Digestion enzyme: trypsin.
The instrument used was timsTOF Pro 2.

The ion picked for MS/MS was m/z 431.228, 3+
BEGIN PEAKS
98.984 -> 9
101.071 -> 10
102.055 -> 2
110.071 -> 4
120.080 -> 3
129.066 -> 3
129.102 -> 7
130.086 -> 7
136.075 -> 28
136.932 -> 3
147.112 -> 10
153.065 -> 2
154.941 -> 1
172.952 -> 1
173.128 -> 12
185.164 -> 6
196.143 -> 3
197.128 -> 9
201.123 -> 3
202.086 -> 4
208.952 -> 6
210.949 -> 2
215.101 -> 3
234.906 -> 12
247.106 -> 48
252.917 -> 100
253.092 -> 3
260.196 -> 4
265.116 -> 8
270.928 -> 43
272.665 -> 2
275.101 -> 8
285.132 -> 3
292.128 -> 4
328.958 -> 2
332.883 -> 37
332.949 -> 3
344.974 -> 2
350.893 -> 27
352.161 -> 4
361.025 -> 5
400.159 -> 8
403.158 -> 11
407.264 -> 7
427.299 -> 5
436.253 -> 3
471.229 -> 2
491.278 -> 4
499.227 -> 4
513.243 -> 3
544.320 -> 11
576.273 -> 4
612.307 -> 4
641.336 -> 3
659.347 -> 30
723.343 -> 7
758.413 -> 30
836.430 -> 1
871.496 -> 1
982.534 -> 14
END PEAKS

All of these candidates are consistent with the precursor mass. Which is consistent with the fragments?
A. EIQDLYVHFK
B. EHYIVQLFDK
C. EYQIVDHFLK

EYQIVDHFLK (C).

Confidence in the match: 99%
Matched peaks: 758.413 -> y6, 659.347 -> y5, 136.075 -> imm(Y), 982.534 -> y8-NH3, 544.320 -> y4, 403.158 -> b3-H2O, 147.112 -> y1, 101.071 -> imm(Q), 275.101 -> b2-H2O, 400.159 -> int DHF, 265.116 -> a2, 407.264 -> y3, 129.102 -> y1-H2O, 130.086 -> y1-NH3, 499.227 -> int VDHF, 260.196 -> y2, 491.278 -> y8-H2O++, 110.071 -> imm(H), 352.161 -> int VDH, 513.243 -> int DHFL, 641.336 -> y5-H2O, 436.253 -> y7++, 120.080 -> imm(F), 272.665 -> y4++, 102.055 -> a1, 871.496 -> y7